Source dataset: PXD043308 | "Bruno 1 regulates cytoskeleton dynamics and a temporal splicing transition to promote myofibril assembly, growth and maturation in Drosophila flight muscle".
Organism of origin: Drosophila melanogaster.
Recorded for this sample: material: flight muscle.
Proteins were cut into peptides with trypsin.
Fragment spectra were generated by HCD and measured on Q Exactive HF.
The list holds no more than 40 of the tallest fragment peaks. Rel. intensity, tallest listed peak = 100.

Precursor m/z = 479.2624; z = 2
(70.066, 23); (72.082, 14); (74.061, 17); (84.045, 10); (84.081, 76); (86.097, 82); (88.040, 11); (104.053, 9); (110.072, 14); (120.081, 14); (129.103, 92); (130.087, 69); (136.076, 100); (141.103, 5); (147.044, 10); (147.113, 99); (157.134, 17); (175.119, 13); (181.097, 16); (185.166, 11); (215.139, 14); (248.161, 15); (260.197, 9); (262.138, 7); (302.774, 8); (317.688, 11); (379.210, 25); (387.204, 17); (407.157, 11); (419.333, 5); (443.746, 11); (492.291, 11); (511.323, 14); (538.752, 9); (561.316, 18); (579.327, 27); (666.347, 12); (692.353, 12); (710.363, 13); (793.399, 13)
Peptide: ALH[Carbamidomethyl]LSMTK
Chance of being right: 90%
Theoretical neutral mass: 956.5113 Da
Matched intensity: 66%
Bond coverage: 7 of 7
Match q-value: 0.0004
Precursor neutral mass: 956.510 Da
Order taken from the database: none
Assignments: y1 = 147.113; y2 = 248.161; y6²⁺ = 387.204; y7²⁺ = 443.746; b3 = 379.210; b4 = 492.291; b5 = 579.327; b6 = 710.363; y1-H2O = 129.103; y1-NH3 = 130.087; b5-H2O = 561.316; b6-H2O = 692.353; b7-H2O = 793.399; a2 = 157.134; immonium T = 74.061; immonium K-NH3 = 84.081; immonium L/I = 86.097; immonium M = 104.053; immonium H = 110.072